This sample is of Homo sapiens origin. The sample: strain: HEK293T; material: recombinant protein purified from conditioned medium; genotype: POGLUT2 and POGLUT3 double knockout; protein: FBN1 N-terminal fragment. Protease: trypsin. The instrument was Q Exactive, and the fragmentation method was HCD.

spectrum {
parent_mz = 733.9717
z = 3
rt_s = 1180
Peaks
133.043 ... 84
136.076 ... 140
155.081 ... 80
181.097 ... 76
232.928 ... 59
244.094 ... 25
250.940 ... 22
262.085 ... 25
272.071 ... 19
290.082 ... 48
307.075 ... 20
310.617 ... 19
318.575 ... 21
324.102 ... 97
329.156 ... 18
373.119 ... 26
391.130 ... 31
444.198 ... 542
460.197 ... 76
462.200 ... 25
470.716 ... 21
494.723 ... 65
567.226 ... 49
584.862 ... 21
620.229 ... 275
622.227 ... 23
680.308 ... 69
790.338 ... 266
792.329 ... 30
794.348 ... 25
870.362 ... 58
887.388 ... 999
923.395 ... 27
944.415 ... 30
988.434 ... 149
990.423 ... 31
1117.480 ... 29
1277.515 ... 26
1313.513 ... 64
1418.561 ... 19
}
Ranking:
1. YC[Carbamidomethyl]KDINEC[Carbamidomethyl]ETPGIC[Carbamidomethyl]MN[Ammonia-loss]GR (0.70)
2. something unlisted (0.30)
Fragment assignments:
- y(3), 329.156
- y(4), 460.197
- y(5), 620.229
- y(5)^2, 310.617
- y(7), 790.338
- y(8), 887.388
- y(8)^2, 444.198
- y(9), 988.434
- y(9)^2, 494.723
- y(10), 1117.480
- y(11), 1277.515
- b(2), 324.102
- b(4), 567.226
- b(5), 680.308
- b(6), 794.348
- b(7), 923.395
- b(7)^2, 462.200
- b(10), 1313.513
- y(8)-17, 870.362
- int(PG), 155.081
- int(NE), 244.094
- int(EC[Carbamidomethyl]-28), 262.085
- int(EC[Carbamidomethyl]-18), 272.071
- int(EC[Carbamidomethyl]), 290.082
- int(C[Carbamidomethyl]ET-18), 373.119
- int(C[Carbamidomethyl]ET), 391.130
- immonium C(cam), 133.043
- immonium Y, 136.076